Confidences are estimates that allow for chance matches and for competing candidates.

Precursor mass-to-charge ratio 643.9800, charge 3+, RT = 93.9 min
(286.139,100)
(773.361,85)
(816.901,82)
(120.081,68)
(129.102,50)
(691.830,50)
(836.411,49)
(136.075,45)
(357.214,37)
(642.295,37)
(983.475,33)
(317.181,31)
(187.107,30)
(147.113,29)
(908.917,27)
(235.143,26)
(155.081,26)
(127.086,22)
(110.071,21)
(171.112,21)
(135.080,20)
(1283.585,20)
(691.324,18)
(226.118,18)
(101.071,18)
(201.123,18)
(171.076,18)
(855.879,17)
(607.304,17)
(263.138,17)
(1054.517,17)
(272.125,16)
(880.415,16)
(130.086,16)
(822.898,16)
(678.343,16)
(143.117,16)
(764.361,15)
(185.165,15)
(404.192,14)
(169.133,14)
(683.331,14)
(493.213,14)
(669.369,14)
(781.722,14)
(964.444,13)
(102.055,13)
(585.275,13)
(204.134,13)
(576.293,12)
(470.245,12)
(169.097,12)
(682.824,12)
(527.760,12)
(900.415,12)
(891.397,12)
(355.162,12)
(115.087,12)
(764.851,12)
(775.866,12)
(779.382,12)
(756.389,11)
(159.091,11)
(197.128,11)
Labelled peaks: 470.245: y4, 607.304: y5, 678.343: y6, 779.382: y7, 836.411: y8, 983.475: y9, 1054.517: y10, 527.760: y10^2, 585.275: y11^2, 1283.585: y12, 642.295: y12^2, 691.830: y13^2, 773.361: y14^2, 822.898: y15^2, 880.415: y16^2, 908.917: y17^2, 171.112: b2, 286.139: b3, 682.824: y13-18^2, 764.361: y14-18^2, 764.851: y14-17^2, 900.415: y17-17^2, 143.117: a2, 235.143: int(VY-28), 263.138: int(VY), 272.125: int(GDV), 110.071: imm(H), 120.081: imm(F), 136.075: imm(Y), 683.331: y13-18^2+i
Best hit: LGDVYVNDAFGTAHRAHS (very high)
Theoretical neutral mass: 1928.9129 Da; Cleavages seen: 14 of 17; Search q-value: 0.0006; Observed mass: 1928.918 Da; Cleavage: one end was not made by the enzyme; Order not shown by the fragments: R15-S18

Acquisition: Species sampled: Homo sapiens. The sample: material: brain; extract: sarkosyl-insoluble fraction; method: label-free LC-MS/MS, Q Exactive Plus. Enzymatic digestion was performed using trypsin. How were the ions fragmented? By HCD.